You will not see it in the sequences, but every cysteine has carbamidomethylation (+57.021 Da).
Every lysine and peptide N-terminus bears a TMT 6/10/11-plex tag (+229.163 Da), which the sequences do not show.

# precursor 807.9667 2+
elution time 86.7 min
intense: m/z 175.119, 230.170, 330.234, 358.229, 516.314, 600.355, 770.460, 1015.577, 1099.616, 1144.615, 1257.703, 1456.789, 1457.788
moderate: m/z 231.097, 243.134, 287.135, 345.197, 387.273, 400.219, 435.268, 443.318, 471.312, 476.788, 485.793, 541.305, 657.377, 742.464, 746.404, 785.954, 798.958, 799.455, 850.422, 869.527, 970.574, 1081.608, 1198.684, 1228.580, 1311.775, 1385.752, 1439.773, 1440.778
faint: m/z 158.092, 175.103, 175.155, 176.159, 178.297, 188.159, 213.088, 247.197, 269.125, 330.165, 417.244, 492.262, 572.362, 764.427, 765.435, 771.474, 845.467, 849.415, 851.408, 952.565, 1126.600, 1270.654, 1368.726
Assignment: QIEGLVTEVLER
Match confidence: 0.99
Modified residues: only the fixed ones
Chemical formula: C68[13C]4H124N17[15N]O23
Mass error: -0.2 ppm
Bonds covered: 11 of 11
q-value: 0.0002
Protein's organism: Mus musculus
Marked peaks:
358.229	b1
175.119	y1
230.170	whole tag
1257.703	y11
770.460	b5
1015.577	y9
1144.615	y10
516.314	y4
1099.616	b8
330.234	a1
600.355	b3
869.527	b6
471.312	b2
657.377	b4
1198.684	b9
799.455	precursor-NH3^2+
798.958	precursor-H2O^2+
970.574	b7
742.464	a5
746.404	y6
400.219	y3-NH3
443.318	a2
243.134	internal-IE
287.135	y2-NH3
1311.775	b10
1081.608	b8-H2O
231.097	internal-TE
952.565	b7-H2O
845.467	y7
572.362	a3
417.244	y3
330.165	internal-VTE
1126.600	y10-H2O
213.088	internal-TE-H2O
158.092	y1-NH3

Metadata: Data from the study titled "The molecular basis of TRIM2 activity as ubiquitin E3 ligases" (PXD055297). The study covers Homo sapiens and Mus musculus. The sample: method: TMT isobaric labelling, high pH reversed-phase fractionation, nanoLC-MS/MS DDA; fraction: fraction 10. Proteins were digested with trypsin. The experiment used HCD for fragmentation.